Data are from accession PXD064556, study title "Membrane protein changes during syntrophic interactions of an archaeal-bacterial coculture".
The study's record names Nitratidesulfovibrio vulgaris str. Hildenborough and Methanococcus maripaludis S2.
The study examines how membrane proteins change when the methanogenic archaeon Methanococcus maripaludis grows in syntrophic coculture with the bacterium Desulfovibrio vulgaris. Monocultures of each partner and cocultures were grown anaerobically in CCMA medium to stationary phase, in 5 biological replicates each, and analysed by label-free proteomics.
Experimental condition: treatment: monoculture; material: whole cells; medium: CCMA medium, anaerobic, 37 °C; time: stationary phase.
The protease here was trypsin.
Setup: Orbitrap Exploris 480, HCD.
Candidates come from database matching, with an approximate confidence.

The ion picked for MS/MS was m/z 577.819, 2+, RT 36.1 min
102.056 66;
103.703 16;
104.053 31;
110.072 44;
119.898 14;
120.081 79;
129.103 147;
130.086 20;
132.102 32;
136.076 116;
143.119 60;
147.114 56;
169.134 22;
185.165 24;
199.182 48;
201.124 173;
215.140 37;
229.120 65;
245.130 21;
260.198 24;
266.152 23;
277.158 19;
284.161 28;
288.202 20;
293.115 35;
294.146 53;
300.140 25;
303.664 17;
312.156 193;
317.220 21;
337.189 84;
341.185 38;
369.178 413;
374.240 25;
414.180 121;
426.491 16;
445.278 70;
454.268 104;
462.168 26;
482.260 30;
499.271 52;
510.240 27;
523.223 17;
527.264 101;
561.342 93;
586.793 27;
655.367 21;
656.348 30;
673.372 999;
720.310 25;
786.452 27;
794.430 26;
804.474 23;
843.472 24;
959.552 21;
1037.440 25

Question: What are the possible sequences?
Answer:
1. [Gln->pyro-Glu]-QSLGIPMANIK (confidence 0.99)

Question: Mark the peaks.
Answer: 147.114 (y1), 260.198 (y2), 374.240 (y3), 445.278 (y4), 673.372 (y6), 337.189 (y6++), 786.452 (y7), 843.472 (y8), 312.156 (b3), 369.178 (b4), 482.260 (b5), 129.103 (y1-H2O), 130.086 (y1-NH3), 656.348 (y6-NH3), 294.146 (b3-H2O), 284.161 (a3), 341.185 (a4), 454.268 (a5), 201.124 (int. SL), 300.140 (int. PMA), 414.180 (int. PMAN), 527.264 (int. PMANI), 104.053 (Imm-M)

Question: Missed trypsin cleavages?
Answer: Missed cleavages: none.

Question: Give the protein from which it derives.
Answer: DNA-directed RNA polymerase subunit beta (rpoB1, Q6LXI9, Methanococcus maripaludis), residues 160 to 170.

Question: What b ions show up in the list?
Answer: b3, b4 and b5.